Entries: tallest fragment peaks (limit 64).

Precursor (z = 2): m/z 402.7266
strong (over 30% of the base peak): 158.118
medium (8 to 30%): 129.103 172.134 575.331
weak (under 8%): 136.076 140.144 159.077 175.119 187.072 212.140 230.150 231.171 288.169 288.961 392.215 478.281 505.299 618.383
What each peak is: y5 505.299, y6 +L 618.383, b2 +GE 187.072, y1-H2O 129.103, a2 159.077
First choice: GELVTASK [90%]
Modified residues: none | Chemical formula: C34H61N9O13 | Bonds covered: 2 of 7 | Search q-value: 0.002 | Protein: Alpha-adducin (ADD1, P35611) | Species: Homo sapiens | Neutral mass: 803.439 Da | Order not shown by the fragments: G1-E2, V4-K8

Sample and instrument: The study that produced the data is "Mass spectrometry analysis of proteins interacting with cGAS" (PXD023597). Biological source: Homo sapiens. Conditions of this sample: strain: HEK293A; material: cell lysate immunoprecipitate; extract: S-protein agarose pull-down, SDS-PAGE gel slices, trypsin digest. Digestion of the proteins employed trypsin. The peptide ions were fragmented by HCD; the mass spectrometer was LTQ Orbitrap Elite.